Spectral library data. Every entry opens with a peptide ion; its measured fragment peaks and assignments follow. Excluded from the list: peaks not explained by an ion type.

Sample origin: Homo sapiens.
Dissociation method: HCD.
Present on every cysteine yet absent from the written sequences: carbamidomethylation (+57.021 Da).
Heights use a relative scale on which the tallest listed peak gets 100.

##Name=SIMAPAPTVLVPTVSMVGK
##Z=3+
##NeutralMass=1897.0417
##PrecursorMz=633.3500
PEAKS
129.102	20% = y1-H2O
130.086	9% = y1-NH3
141.102	6% = int(AP-CO)
147.112	14% = y1
157.097	4% = int(VG)
169.097	10% = int(AP)
171.112	11% = int(PT-CO)
173.128	70% = a2
181.097	12% = int(PT-H2O)
197.128	4% = int(VP)
199.107	11% = int(PT)
201.123	44% = b2
203.084	3% = int(MA)
204.134	10% = y2
280.164	20% = int(PTV-H2O)
298.177	15% = int(PTV)
300.137	6% = int(MAP)
303.201	9% = y3
332.163	22% = b3
367.195	12% = int(PAPT)
385.208	6% = int(PTVS)
403.200	7% = b4
409.725	28% = y8(2+)
411.259	13% = int(PTVL)
466.266	7% = int(PAPTV)
510.327	6% = int(PTVLV)
516.247	7% = int(PTVSM)
521.275	16% = y5
579.352	14% = int(PAPTVL)
615.316	10% = int(PTVSMV)
620.342	13% = y6
668.338	7% = b7
721.383	13% = y7
800.431	7% = y8-H2O
818.440	100% = y8
868.456	9% = b9
917.514	13% = y9
1030.592	9% = y10
//
Probability correct: 0.99

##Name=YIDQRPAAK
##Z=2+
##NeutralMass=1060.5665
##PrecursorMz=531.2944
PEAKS
129.103	37% = y1-H2O
130.087	27% = y1-NH3
136.077	97% = immonium Y
147.114	27% = y1
200.141	8% = y2-H2O
218.151	28% = y2
249.161	100% = a2
277.156	11% = b2
285.168	10% = int(QR)
335.705	9% = y6(2+)
386.242	12% = y4
400.196	9% = int(DQR)
449.760	4% = y8(2+)
653.380	19% = y6-NH3
670.404	79% = y6
676.346	6% = b5
767.419	7% = y7-H2O
768.409	11% = y7-NH3
785.431	76% = y7
887.475	11% = a8
898.520	10% = y8
915.473	9% = b8
//
Probability correct: 0.99

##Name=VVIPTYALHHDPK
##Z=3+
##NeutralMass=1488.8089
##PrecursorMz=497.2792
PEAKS
110.072	3% = immonium H
129.103	29% = y1-H2O
130.087	7% = y1-NH3
136.077	4% = immonium Y
147.114	14% = y1
171.115	6% = int(PT-CO)
171.150	77% = a2
181.097	5% = int(PT-H2O)
181.134	2% = b2-H2O
183.150	3% = int(IP-CO)
199.108	5% = int(PT)
199.145	61% = b2
211.145	3% = int(IP)
226.156	30% = y2-H2O
227.140	4% = y2-NH3
244.167	100% = y2
251.152	2% = int(LH)
253.094	9% = int(HD)
275.126	4% = int(HH)
312.229	2% = b3
322.189	2% = int(ALH)
344.162	4% = int(PTY-H2O)
359.195	2% = y3
362.172	3% = int(PTY)
390.154	18% = int(HHD)
433.211	6% = int(PTYA)
503.237	8% = int(LHHD)
546.293	4% = int(PTYAL)
589.805	4% = y10(2+)
633.312	5% = y5
683.354	13% = int(PTYALH)
746.395	3% = y6
817.438	3% = y7
980.503	5% = y8
1081.559	4% = y9
//
Probability correct: 0.99

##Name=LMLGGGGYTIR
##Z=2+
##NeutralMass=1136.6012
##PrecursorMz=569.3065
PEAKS
136.076	11% = immonium Y
143.118	3% = int(LG-CO)
158.092	1% = y1-NH3
171.112	5% = int(LG)
175.119	15% = y1
187.143	4% = int(TI-CO)
197.128	3% = int(TI-H2O)
215.139	3% = int(TI)
217.136	65% = a2
228.135	1% = int(LGG)
245.131	35% = b2
288.201	2% = y2
358.218	1% = b3
389.249	3% = y3
447.243	1% = y9(2+)
609.329	4% = y5
666.355	8% = y6
706.351	2% = y7-NH3
723.377	29% = y7
762.382	2% = y8-H2O
763.374	4% = y8-NH3
780.397	100% = y8
876.459	1% = y9-NH3
893.480	88% = y9
1024.522	10% = y10
//
Probability correct: 0.99